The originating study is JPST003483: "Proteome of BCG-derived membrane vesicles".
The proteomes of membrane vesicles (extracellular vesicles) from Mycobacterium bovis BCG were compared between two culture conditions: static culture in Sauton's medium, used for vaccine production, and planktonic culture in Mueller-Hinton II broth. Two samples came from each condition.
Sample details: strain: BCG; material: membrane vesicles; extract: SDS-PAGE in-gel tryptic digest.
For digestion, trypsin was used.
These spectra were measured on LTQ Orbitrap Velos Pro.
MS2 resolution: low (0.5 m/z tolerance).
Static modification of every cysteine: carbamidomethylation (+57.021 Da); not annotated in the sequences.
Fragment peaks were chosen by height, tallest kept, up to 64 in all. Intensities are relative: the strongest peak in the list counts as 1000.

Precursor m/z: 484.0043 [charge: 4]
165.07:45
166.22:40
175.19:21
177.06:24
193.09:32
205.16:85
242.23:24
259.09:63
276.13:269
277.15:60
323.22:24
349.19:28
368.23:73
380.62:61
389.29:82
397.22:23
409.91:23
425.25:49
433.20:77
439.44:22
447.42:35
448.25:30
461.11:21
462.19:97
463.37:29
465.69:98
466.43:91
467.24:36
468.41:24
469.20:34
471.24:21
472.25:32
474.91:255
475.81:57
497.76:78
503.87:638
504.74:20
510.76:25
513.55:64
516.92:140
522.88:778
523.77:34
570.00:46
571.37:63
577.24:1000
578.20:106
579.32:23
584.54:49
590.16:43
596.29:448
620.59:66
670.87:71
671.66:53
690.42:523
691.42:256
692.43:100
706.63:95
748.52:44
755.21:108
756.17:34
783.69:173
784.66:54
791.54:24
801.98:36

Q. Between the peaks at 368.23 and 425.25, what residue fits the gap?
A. Spacing 57.02 -> glycine (G), residue mass 57.02.

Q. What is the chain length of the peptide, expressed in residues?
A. Peptide length = 17 residues.

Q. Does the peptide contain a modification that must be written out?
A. None.

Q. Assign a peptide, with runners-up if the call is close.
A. FGYGPATTLHELTVDRR [99%]

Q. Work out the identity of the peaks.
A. 577.24 -> y(15)(3+), 522.88 -> y(14)(3+), 503.87 -> y(13)(3+), 596.29 -> y(16)(3+), 783.69 -> y(14)(2+), 755.21 -> y(13)(2+), 706.63 -> y(12)(2+), 205.16 -> b(2), 389.29 -> b(8)-H2O(2+), 368.23 -> b(3), 670.87 -> y(11)(2+), 425.25 -> b(4), 570.00 -> y(9)(2+), 177.06 -> a(2), 175.19 -> y(1)